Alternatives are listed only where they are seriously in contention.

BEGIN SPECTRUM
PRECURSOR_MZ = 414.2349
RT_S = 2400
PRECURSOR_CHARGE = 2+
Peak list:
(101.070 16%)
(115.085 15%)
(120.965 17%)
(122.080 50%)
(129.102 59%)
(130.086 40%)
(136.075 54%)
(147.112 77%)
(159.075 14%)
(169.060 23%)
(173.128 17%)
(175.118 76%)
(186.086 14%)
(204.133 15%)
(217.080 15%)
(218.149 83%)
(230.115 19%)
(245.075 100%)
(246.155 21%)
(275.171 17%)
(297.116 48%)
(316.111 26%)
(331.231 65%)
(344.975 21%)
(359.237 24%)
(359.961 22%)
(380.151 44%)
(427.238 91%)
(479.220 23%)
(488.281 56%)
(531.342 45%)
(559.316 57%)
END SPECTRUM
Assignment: (-17.03)-QGQTVIAK
ID confidence: 0.99
Monoisotopic mass: 826.4549 Da | Intensity explained: 41% | Bonds covered: 5 of 7 | Organism: Vibrio cholerae | Neutral mass: 826.455 Da
Ions assigned: 147.112 y1 | 218.149 y2 | 331.231 y3 | 531.342 y5 | 169.060 b2 | 297.116 b3 | 129.102 y1-H2O | 130.086 y1-NH3 | 380.151 b4-H2O | 479.220 b5-H2O | 101.070 imm Q

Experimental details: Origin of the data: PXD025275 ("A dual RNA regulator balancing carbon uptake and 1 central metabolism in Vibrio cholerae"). The sample was obtained from Vibrio cholerae O1 biovar El Tor str. N16961. Experimental condition: material: cell lysate immunoprecipitate; genotype: wild type with SPA-tagged vcdP over-expression plasmid; treatment: anti-FLAG pull-down; medium: LB; time: mid-log phase. Enzyme used for proteolysis: trypsin. MS instrument: Q Exactive Plus | fragmentation: HCD.